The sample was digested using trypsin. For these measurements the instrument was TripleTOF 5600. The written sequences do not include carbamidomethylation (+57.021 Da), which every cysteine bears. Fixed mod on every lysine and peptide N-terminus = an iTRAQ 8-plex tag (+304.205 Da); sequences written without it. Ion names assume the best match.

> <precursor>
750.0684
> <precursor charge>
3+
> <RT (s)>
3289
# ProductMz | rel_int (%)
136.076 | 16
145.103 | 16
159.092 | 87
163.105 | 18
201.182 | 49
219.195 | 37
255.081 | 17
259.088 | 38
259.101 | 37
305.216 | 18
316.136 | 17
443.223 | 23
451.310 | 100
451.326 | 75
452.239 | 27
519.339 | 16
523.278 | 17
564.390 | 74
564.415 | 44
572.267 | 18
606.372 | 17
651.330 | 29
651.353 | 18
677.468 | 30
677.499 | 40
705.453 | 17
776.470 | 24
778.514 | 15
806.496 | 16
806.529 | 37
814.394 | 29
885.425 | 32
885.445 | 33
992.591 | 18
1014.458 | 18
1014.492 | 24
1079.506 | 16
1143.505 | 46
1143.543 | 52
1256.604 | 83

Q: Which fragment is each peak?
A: y1 +K at 451.326, y3 +LL at 677.499, y4 +E at 806.529, y5 +W at 992.591, b2 +M(ox)A at 523.278, b3 +Q at 651.353, b4 +Y at 814.394, b5 +A at 885.445, b6 +E at 1014.492, b7 +E at 1143.543, b8 +L at 1256.604, immonium Y at 136.076, immonium W at 159.092, whole tag at 305.216

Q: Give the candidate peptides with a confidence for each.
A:
1) M(ox)AQYAEELWELLK (confidence 99%)

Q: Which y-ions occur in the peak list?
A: y1, y3, y4 and y5.

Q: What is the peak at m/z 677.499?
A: For m/z 677.499, the assignment is y3: the last 3 residues (LLK), charge 1+.